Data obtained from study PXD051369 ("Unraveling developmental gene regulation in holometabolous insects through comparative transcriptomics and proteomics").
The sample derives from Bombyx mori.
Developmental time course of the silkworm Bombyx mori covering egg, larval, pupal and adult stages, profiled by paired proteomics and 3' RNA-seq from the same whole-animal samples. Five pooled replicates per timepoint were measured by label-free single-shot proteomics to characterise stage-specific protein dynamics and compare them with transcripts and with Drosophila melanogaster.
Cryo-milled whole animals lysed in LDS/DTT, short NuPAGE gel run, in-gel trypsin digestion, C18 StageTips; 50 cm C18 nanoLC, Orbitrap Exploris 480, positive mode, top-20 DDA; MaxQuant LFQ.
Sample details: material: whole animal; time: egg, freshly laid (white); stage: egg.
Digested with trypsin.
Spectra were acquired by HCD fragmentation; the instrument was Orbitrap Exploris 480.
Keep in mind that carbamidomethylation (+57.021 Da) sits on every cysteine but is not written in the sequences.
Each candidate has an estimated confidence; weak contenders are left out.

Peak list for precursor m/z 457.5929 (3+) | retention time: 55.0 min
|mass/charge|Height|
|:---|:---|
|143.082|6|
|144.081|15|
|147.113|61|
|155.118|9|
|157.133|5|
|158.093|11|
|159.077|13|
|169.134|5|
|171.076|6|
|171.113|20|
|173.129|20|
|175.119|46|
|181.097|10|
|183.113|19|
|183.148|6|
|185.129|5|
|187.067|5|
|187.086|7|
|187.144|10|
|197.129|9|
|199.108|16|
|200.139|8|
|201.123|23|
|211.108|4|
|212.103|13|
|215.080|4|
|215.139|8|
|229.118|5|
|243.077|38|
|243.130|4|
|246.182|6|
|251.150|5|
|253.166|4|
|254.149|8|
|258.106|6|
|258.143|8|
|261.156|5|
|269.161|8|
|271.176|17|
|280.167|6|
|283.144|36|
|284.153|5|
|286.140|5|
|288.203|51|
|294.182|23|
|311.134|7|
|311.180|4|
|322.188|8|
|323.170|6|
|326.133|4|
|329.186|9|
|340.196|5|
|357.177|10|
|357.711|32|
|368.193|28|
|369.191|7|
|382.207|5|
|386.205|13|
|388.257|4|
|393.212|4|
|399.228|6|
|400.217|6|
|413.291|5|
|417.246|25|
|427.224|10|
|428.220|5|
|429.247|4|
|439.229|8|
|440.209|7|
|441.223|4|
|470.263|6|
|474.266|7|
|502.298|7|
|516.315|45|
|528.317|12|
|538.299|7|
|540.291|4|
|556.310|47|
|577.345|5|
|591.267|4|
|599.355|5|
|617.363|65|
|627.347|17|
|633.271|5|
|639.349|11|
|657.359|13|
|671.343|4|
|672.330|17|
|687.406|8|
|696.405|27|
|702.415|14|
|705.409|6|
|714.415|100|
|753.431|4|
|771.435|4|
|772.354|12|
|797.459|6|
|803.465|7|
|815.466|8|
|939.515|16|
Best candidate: KAAN(+0.98)AVTPTVELR
How sure: firm, 98%
Also possible: n/a
Modified residues: deamidation on N4
Theoretical neutral mass: 1369.7565 Da
Matched intensity: 57%
Identified fragments:
- 143.082: internal AA
- 158.093: y1-NH3
- 171.113: internal AV
- 173.129: internal VT-CO
- 175.119: y1
- 181.097: internal TP-H2O
- 183.113: b2-NH3
- 199.108: internal TP
- 200.139: b2
- 201.123: internal VT
- 211.108: internal VE-H2O
- 229.118: internal VE
- 253.166: b3-H2O
- 254.149: b3-NH3
- 271.176: b3
- 286.140: internal N(+0.98)AV
- 288.203: y2
- 329.186: b7++
- 357.177: internal AN(+0.98)AV
- 357.711: y6++
- 368.193: b4-H2O
- 369.191: b8-NH3++
- 386.205: b4
- 400.217: y3-NH3
- 417.246: y3
- 439.229: b5-H2O
- 516.315: y4
- 528.317: a6
- 538.299: b6-H2O
- 556.310: b6
- 599.355: y5-H2O
- 617.363: y5
- 639.349: b7-H2O
- 657.359: b7
- 696.405: y6-H2O
- 714.415: y6
- 797.459: y7-H2O
- 815.466: y7